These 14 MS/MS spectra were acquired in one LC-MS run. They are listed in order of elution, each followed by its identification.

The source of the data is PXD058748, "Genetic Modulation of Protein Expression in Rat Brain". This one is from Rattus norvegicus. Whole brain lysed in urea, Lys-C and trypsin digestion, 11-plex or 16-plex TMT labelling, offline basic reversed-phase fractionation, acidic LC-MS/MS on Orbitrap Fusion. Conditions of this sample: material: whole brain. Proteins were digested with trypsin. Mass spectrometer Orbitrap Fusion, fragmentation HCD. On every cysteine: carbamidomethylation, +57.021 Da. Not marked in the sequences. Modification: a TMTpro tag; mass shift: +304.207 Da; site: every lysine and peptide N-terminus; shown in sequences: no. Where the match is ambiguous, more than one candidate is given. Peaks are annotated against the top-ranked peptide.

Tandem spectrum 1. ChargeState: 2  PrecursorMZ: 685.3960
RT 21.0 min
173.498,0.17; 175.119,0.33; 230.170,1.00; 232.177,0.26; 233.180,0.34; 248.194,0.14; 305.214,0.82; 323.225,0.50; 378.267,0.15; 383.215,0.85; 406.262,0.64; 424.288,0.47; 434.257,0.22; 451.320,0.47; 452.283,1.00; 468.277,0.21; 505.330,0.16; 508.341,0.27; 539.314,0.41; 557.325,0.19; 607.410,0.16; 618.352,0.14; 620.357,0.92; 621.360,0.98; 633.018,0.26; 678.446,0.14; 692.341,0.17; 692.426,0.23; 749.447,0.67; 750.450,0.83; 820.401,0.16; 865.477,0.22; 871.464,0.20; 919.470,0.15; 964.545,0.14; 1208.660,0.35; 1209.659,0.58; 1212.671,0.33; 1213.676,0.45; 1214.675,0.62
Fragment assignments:
305.214,whole tag
406.262,a1
451.320,y1
434.257,b1
692.341,b3
820.401,b5
607.410,y3
919.470,b6
678.446,y4
Possible identities:
1. EEEAGVK	90%
Modifications: only the fixed ones | Precursor mass error: +2.1 ppm

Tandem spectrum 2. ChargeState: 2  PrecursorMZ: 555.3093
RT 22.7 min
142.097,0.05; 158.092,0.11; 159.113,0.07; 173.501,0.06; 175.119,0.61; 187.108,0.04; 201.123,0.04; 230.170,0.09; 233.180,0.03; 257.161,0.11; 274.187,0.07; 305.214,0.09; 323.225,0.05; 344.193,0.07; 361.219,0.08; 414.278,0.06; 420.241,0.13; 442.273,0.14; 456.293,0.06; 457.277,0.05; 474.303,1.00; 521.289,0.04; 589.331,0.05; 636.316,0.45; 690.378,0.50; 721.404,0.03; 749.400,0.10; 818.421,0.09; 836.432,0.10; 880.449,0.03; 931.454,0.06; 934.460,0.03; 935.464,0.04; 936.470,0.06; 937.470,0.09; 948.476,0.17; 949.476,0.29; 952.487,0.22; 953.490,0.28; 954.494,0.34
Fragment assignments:
474.303,y4
175.119,y1
690.378,y6
636.316,b3
420.241,b1
257.161,y2-NH3
158.092,y1-NH3
836.432,b5
749.400,b4
305.214,whole tag
818.421,b5-H2O
361.219,y3
344.193,y3-NH3
159.113,int(SV-CO)
274.187,y2
456.293,y4-H2O
589.331,y5
457.277,y4-NH3
201.123,int(LS)
187.108,int(SV)
521.289,b2
721.404,a4
Possible identities:
1. DTDLSVR	99%
Modifications: only the fixed ones | Precursor mass error: -0.8 ppm

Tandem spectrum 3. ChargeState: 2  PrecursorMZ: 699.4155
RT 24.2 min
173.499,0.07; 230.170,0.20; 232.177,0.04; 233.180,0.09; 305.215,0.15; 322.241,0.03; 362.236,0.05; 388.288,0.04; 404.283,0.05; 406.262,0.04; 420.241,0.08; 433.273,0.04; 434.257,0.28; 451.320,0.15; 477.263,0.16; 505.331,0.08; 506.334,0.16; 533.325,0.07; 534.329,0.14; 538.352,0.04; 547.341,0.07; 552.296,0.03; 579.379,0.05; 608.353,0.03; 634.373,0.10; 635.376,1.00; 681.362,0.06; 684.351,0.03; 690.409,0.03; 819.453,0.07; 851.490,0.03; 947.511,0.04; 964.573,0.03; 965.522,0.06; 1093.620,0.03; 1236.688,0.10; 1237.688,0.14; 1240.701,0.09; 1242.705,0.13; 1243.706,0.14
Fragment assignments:
434.257,b1
451.320,y1
305.215,whole tag
634.373,b3
547.341,b2
819.453,b6
579.379,y2
947.511,b7
406.262,a1
851.490,y6
690.409,p-H2O^2+
964.573,y7
Possible identities:
1. ELSAGGQK	99%
Modifications: only the fixed ones | Precursor mass error: -0.5 ppm

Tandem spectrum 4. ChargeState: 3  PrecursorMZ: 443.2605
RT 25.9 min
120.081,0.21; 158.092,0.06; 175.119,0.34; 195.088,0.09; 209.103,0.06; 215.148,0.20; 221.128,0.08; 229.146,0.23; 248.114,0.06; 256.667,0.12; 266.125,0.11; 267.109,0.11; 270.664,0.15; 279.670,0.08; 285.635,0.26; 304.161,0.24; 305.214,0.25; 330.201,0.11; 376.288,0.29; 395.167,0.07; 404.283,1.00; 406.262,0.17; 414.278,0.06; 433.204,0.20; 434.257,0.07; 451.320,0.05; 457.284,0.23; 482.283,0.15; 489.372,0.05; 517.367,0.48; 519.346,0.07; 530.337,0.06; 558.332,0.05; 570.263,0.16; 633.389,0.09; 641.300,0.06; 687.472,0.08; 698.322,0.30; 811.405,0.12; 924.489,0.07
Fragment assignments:
404.283,b1
517.367,b2
175.119,y1
698.322,y6
376.288,a1
285.635,y4^2+
305.214,whole tag
304.161,y2
433.204,y3
570.263,y4
811.405,y7
266.125,int(GAH)
267.109,int(HE)
687.472,b4
395.167,int(GAHE)
924.489,y8
209.103,int(AH)
158.092,y1-NH3
641.300,y5
489.372,a2
Possible identities:
1. VILGAHEER	99%
Modifications: only the fixed ones | Precursor mass error: +1.2 ppm

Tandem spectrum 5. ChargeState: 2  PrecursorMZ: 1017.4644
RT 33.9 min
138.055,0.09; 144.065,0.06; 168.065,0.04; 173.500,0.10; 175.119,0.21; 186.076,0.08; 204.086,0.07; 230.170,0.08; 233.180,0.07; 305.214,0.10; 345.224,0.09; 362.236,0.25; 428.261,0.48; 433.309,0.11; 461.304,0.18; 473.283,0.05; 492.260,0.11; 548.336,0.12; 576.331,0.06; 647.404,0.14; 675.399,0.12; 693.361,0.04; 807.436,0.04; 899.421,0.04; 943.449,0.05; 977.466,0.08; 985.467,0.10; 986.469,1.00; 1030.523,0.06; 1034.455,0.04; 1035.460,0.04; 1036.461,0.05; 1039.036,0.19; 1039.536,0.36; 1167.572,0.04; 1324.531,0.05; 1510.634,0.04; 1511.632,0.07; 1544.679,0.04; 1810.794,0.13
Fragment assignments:
428.261,y4-CH4SO
362.236,b1
175.119,y1
461.304,b2
647.404,b4
548.336,b3
492.260,y4
433.309,a2
985.467,p-CH4SO^2+
305.214,whole tag
345.224,y3
1036.461,y9-CH4SO 13C2
807.436,b5
1035.460,y9-CH4SO 13C
1034.455,y9-CH4SO
Possible identities:
1. GVSVCETECTDM[Oxidation]GLR	99%
Modifications: oxidation on M12 | Precursor mass error: -2.3 ppm

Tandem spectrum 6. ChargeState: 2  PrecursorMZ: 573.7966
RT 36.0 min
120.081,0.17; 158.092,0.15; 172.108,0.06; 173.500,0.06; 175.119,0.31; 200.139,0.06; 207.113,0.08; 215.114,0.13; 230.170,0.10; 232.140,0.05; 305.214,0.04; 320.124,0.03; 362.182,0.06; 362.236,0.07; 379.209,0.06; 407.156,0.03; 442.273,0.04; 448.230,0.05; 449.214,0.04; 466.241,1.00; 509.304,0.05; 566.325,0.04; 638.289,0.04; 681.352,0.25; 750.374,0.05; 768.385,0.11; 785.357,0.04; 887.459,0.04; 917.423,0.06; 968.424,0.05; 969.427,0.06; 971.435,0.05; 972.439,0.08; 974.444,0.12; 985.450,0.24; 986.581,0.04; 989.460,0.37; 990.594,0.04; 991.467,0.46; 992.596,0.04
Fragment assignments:
466.241,y4
175.119,y1
681.352,b4
120.081,F immonium
158.092,y1-NH3
215.114,y2-NH3
768.385,b5
362.236,b1
362.182,y3-NH3
379.209,y3
509.304,b2
448.230,y4-H2O
232.140,y2
750.374,b5-H2O
449.214,y4-NH3
305.214,whole tag
638.289,y6
785.357,y7
566.325,b3
320.124,int(FGD)
407.156,int(FGDS)
Possible identities:
1. GFGDSFGR	99%
Modifications: only the fixed ones | Precursor mass error: -0.3 ppm

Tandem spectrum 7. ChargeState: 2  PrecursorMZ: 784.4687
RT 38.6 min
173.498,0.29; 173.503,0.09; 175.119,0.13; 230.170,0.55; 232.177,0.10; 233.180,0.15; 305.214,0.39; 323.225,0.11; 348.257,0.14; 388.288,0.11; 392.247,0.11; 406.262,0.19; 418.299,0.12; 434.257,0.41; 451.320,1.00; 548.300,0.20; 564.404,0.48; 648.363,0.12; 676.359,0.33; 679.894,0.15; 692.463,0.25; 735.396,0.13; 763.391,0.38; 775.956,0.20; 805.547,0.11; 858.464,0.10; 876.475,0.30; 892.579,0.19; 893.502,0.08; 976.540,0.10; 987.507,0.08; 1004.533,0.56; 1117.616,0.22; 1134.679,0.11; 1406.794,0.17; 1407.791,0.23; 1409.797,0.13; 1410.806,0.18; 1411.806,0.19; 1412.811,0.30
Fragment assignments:
451.320,y1
1004.533,b6
564.404,y2
434.257,b1
305.214,whole tag
763.391,b4
676.359,b3
876.475,b5
692.463,y3
1117.616,b7
775.956,p-NH3^2+
548.300,b2
892.579,y5
406.262,a1
735.396,a4
648.363,a3
805.547,y4
1134.679,y7
976.540,a6
858.464,b5-H2O
987.507,b6-NH3
Possible identities:
1. ENQSLQIK	99%
Modifications: only the fixed ones | Precursor mass error: +0.1 ppm

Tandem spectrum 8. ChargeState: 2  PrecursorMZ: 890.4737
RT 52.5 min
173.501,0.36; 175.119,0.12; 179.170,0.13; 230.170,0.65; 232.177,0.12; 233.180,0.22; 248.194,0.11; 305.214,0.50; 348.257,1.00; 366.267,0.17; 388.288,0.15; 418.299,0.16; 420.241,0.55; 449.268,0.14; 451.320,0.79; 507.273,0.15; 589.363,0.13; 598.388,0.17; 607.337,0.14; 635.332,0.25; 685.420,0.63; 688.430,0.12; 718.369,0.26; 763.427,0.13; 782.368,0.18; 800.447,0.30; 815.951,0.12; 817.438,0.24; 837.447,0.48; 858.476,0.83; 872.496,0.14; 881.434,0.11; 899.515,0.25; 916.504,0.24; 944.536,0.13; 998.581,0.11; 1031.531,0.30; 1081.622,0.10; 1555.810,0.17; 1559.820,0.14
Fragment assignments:
858.476,p-CH4SO^2+
451.320,y1
685.420,y3
420.241,b1
305.214,whole tag
1031.531,b7-CH4SO
800.447,y4
718.369,b4-CH4SO
899.515,y5
635.332,b3
916.504,b6-CH4SO
817.438,b5-CH4SO
782.368,b4
598.388,y2
507.273,b2
607.337,a3
881.434,b5
998.581,y6
1081.622,y7-CH4SO
Possible identities:
1. DSQM[Oxidation]VVDSFK	99%
Modifications: oxidation on M4 | Precursor mass error: -2.3 ppm

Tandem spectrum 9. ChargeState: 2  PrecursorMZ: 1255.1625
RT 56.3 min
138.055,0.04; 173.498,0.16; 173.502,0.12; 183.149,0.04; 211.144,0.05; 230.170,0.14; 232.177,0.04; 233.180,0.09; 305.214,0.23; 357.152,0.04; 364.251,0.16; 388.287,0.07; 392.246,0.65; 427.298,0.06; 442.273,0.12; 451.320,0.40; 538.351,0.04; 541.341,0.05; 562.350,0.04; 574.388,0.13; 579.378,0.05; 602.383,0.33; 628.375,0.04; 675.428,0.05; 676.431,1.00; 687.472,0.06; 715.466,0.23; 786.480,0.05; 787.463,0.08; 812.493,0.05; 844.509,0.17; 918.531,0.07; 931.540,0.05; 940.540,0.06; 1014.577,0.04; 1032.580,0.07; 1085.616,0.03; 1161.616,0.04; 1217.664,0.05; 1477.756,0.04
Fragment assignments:
676.431,y3
392.246,b1
451.320,y1
602.383,b3
715.466,b4
305.214,whole tag
844.509,b5
364.251,a1
574.388,a3
787.463,y4-NH3
1032.580,b7
918.531,y5
687.472,a4
931.540,b6
579.378,y2
786.480,y4-H2O
1217.664,b9
211.144,int(PL)
1014.577,b7-H2O
183.149,int(PL-CO)
357.152,int(NNQ)
1161.616,y7
562.350,y2-NH3
1477.756,b11
1085.616,b8-H2O
Possible identities:
1. SPLIESTANMENNQPQK	99%
Modifications: only the fixed ones | Precursor mass error: -1.4 ppm

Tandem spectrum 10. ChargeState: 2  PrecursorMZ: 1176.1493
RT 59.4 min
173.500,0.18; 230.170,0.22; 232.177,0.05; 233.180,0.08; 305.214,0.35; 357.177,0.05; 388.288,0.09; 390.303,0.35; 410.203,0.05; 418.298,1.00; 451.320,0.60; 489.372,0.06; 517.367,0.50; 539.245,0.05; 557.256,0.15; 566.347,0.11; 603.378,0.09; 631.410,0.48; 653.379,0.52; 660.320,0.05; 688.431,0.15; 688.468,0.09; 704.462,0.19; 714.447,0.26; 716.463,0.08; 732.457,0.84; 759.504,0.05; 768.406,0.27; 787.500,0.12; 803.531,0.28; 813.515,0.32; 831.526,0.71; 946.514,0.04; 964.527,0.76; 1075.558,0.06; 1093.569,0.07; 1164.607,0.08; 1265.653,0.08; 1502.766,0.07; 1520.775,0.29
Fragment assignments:
418.298,b1
732.457,b4
964.527,y6
831.526,b5
451.320,y1
653.379,y3
517.367,b2
631.410,b3
305.214,whole tag
390.303,a1
813.515,b5-H2O
1520.775,y12
803.531,a5
768.406,y4
714.447,b4-H2O
704.462,a4
557.256,int(PSATAE)
566.347,y2
1265.653,y9
1164.607,y8
1093.569,y7
1502.766,y12-H2O
489.372,a2
1075.558,y7-H2O
357.177,int(PSAT)
946.514,y6-H2O
Possible identities:
1. LVNTVPSATAEPVDSDK	99%
Modifications: only the fixed ones | Precursor mass error: -1.6 ppm

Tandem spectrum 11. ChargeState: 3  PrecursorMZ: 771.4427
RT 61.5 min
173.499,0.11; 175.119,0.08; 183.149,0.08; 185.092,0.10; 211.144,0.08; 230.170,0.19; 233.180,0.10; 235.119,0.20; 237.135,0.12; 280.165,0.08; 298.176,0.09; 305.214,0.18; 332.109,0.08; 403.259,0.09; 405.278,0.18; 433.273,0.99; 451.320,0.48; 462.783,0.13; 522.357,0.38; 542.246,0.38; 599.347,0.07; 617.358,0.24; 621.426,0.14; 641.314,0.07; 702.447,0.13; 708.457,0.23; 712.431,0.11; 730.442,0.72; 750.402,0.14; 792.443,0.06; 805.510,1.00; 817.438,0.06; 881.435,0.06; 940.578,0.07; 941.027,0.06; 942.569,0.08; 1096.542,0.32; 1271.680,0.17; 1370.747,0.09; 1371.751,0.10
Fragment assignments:
805.510,y5
433.273,b1
730.442,b4
451.320,y1
542.246,int(PLSED)
522.357,y2
617.358,b3
708.457,y4
235.119,int(HP)
405.278,a1
305.214,whole tag
1271.680,b9
621.426,y3
702.447,a4
462.783,y6-H2O^2+
237.135,int(VH)
712.431,b4-H2O
185.092,int(PS)
1371.751,b10 13C
298.176,int(PSL)
1370.747,b10
403.259,y5^2+
183.149,int(LP-CO)
942.569,y6
332.109,int(SED)
280.165,int(PSL-H2O)
211.144,int(LP)
940.578,b6
641.314,int(PLSEDV)
599.347,b3-H2O
Possible identities:
1. QPSLPLSEDVHPSVAK	99%
Modifications: only the fixed ones | Precursor mass error: +1.3 ppm

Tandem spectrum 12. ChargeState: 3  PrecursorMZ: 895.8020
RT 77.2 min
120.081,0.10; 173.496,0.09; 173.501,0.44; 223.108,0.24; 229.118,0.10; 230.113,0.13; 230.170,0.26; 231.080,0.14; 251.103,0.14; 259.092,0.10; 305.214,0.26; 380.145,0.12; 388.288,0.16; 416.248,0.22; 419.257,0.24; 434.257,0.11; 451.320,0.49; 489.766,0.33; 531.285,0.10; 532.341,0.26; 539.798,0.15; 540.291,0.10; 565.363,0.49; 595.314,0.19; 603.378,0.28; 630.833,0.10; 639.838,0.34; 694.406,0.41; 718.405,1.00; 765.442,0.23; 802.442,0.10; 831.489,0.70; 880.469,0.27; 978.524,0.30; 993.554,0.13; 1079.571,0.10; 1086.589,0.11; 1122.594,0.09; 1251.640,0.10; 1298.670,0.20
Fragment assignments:
718.405,b4
831.489,b5
565.363,y2
451.320,y1
694.406,y3
978.524,b6
603.378,b3
880.469,y5
532.341,b2
305.214,whole tag
419.257,b1
765.442,y4
993.554,y6
230.113,int(TQ)
259.092,int(EE)
229.118,int(DL)
1079.571,b7
1251.640,y8
1122.594,y7
Possible identities:
1. NIADLM[Oxidation]TQAGVEELDAENK	99%
Modifications: oxidation on M6 | Precursor mass error: +0.7 ppm

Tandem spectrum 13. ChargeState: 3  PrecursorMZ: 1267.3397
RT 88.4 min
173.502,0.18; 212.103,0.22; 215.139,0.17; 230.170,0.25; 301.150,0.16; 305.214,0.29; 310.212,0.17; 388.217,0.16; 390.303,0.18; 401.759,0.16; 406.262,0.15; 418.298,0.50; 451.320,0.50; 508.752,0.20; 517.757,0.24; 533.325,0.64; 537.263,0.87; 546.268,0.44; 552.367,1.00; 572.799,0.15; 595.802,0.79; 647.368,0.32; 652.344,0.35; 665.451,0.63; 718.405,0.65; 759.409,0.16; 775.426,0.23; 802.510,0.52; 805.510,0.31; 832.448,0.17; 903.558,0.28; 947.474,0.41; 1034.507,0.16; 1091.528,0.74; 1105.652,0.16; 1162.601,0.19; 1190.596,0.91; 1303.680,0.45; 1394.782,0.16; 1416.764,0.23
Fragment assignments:
552.367,y2
1190.596,b11
1091.528,b10
718.405,b5
533.325,b2
665.451,y3
802.510,y4
451.320,y1
418.298,b1
1303.680,b12
947.474,b8
647.368,b4
305.214,whole tag
903.558,y5
775.426,b6
1416.764,b13
1162.601,a11
390.303,a1
832.448,b7
215.139,int(LT)
301.150,int(TAQ)
1394.782,y10
1034.507,b9
401.759,y4^2+
1105.652,y7
Possible identities:
1. IDGGAGGDSGVLLTAQTITSESASTTTTTHITK	99%
Modifications: only the fixed ones | Precursor mass error: -0.3 ppm

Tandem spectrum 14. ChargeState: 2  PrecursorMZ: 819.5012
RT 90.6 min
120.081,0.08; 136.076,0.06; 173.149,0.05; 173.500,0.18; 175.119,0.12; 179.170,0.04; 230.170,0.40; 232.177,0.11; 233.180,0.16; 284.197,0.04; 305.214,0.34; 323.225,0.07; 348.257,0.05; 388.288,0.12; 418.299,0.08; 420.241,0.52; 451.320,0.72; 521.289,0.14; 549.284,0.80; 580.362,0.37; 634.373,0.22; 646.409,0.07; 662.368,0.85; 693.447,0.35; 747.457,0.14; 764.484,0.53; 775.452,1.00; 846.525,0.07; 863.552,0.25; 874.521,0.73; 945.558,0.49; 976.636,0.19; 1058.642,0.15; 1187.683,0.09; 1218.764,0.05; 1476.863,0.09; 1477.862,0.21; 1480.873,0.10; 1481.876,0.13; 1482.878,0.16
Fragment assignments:
775.452,b4
662.368,b3
549.284,b2
874.521,b5
451.320,y1
764.484,y4
420.241,b1
945.558,b6
580.362,y2
693.447,y3
305.214,whole tag
863.552,y5
634.373,a3
976.636,y6
1058.642,b7
521.289,a2
747.457,y4-NH3
1187.683,b8
846.525,y5-NH3
1218.764,y8
284.197,int(LVA)
Possible identities:
1. DEILVALEK	99%
Modifications: only the fixed ones | Precursor mass error: -1.1 ppm